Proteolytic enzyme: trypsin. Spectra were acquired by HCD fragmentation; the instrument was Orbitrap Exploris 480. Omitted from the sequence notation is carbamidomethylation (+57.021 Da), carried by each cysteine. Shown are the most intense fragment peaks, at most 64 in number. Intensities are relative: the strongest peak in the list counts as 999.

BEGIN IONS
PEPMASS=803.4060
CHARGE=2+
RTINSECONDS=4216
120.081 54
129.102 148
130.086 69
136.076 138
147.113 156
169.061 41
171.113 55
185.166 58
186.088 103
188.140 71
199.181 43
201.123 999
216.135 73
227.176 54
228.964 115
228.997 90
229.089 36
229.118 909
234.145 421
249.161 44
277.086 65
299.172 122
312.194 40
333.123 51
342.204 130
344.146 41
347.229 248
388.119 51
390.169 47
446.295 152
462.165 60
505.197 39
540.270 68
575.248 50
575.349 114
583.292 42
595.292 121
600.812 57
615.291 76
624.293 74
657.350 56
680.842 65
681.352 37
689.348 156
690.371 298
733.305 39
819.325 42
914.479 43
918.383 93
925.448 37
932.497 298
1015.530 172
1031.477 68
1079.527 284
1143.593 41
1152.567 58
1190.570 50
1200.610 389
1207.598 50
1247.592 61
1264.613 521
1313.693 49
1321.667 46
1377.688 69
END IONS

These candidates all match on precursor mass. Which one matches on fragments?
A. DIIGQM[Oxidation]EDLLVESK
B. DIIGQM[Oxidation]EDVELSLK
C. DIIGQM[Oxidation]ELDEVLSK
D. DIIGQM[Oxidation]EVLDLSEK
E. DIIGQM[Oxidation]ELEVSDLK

The answer is C. Count the b and y ions that match: 14 for A, 12 for B, 16 for C, 11 for D and 11 for E.

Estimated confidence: 0.99
Peaks accounted for:
ion	m/z
a2	201.123
b2	229.118
y11	1264.613
y2	234.145
y11-CH4SO	1200.610
y6	690.371
y8	932.497
y9	1079.527
y3	347.229
y9-CH4SO	1015.530
y12²⁺	689.348
y1	147.113
y4	446.295
y1-H2O	129.102
b3	342.204
int. IGQ	299.172
y10-H2O²⁺	595.292
y5	575.349
int. GQ	186.088
y11-NH3²⁺	624.293
y2-H2O	216.135
y1-NH3	130.086
y12	1377.688
b9	1031.477
y9²⁺	540.270
int. M[Oxidation]E	277.086
y12-NH3²⁺	680.842
y11-NH3	1247.592
int. GQM[Oxidation]E	462.165
y12-CH4SO²⁺	657.350
int. IG	171.113
int. II	227.176
int. GQM[Oxidation]	333.123
y10	1207.598
y10-NH3	1190.570
y12-CH4SO	1313.693
int. M[Oxidation]EL	390.169
int. II-CO	199.181
y8-H2O	914.479
int. DEV	344.146
y10-CH4SO	1143.593
int. M[Oxidation]ELD	505.197